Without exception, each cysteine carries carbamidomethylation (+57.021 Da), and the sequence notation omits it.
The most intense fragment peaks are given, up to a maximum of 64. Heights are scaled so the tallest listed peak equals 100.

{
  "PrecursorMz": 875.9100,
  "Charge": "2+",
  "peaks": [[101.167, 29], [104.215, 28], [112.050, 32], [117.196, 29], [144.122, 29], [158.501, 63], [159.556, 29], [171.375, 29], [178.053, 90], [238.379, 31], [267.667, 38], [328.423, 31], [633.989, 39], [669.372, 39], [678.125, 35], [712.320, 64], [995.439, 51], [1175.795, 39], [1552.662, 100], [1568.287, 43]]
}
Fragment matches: y8 = 995.439; y12 2+ = 712.320; y13 = 1552.662
Best candidate: VVEDGKQSELEAMCR
How sure: 0.60

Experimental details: The sample was prepared from Escherichia coli. Sample conditions: strain: chi1488 (minicell-producing); material: minicells (cell poles); extract: anti-GFP pull-down of MS2-GFP-bound RNA, on-bead tryptic digest. Enzymatic digestion was performed using trypsin. Instrument: Q Exactive Plus. The software merged each recognised isotope cluster into one peak at charge 1.